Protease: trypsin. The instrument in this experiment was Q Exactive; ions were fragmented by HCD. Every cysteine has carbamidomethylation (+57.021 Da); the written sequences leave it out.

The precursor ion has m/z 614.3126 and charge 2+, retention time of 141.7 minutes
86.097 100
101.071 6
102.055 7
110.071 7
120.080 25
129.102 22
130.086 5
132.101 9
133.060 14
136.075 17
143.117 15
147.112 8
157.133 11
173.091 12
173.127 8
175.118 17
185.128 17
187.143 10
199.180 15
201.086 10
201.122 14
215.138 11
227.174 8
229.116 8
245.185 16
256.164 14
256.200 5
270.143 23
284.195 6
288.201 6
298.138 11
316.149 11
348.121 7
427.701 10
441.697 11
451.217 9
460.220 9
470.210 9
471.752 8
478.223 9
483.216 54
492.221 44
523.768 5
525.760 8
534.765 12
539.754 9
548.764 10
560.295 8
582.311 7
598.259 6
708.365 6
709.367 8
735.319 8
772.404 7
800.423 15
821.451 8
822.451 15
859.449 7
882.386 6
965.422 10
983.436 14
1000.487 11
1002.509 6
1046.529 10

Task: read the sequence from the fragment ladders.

The precursor's neutral mass is 1226.611 Da, given m/z 614.3126 and charge 2+.

b-ion ladder, read starting at the N-terminus, from a single proton (1.007):
b2 201.086: +200.079 = possibly A + E
b3 348.121: +147.035 = M(+15.99)
b5 598.259: +250.138 = possibly H + L/I
b6 735.319: +137.060 = H
b7 882.386: +147.067 = F
b8 983.436: +101.050 = T
What remains between the final b ion and the whole peptide (MH+, less water)? 226.17 = maybe L/I + L/I

Sequence with mass gaps: (200.079 Da)M(ox)(250.138 Da)HFT(226.17 Da).

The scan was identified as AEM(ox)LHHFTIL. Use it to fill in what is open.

200.079: AE, 200.080 by calculation
250.138: LH, 250.143 by calculation
226.17: IL, 226.168 by calculation
Total: 1226.612 Da calculated, 1226.611 Da from the precursor.

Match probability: 99%
Annotated peaks: y1 +L 132.101, y2 +I 245.185, b2 +AE 201.086, b3 +M(ox) 348.121, b5 +LH 598.259, b6 +H 735.319, b7 +F 882.386, b7(2+) 441.697, b8 +T 983.436, b8(2+) 492.221, b9(2+) +I 548.764, y2-H2O 227.174, b8-H2O 965.422, b8-H2O(2+) 483.216, b9-H2O(2+) 539.754, a2 173.091, precursor-CH4SO(2+) 582.311, int. TI-CO 187.143, int. TI 215.138, immonium L/I 86.097, immonium E 102.055, immonium H 110.071, immonium F 120.080